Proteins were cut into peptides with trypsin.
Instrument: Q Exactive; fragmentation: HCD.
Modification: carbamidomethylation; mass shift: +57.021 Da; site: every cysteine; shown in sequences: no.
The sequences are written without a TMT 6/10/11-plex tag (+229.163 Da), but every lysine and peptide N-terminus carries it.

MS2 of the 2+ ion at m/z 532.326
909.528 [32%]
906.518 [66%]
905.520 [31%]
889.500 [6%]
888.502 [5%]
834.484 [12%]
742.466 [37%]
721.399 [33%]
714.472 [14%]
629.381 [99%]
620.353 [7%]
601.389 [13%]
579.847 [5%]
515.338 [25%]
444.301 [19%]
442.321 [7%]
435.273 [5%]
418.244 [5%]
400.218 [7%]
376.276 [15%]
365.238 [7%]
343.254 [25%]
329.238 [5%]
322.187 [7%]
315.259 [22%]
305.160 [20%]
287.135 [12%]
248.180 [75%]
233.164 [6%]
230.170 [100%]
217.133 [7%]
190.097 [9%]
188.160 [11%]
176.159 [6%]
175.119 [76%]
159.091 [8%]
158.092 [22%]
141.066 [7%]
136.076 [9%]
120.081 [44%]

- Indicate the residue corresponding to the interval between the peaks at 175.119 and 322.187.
  A residue mass of 147.068, that of phenylalanine (F), matches the observed gap of 147.068.

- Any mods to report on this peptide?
  Negative.

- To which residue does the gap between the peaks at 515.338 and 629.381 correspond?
  It works out to 114.043, which fits asparagine (N) (residue mass 114.043).

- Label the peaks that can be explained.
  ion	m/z
immonium F	120.08
y1-NH3	158.09
y1	175.12
cleaved tag	230.17
internal-TAN	287.14
y2-NH3	305.16
a1	315.26
y2	322.19
b1	343.25
internal-TANL	400.22
y3-NH3	418.24
y3	435.27
b2	444.30
b3	515.34
a4	601.39
y5	620.35
b4	629.38
a5	714.47
y6	721.40
b5	742.47

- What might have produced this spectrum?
  ITANLFR
Match confidence: 0.99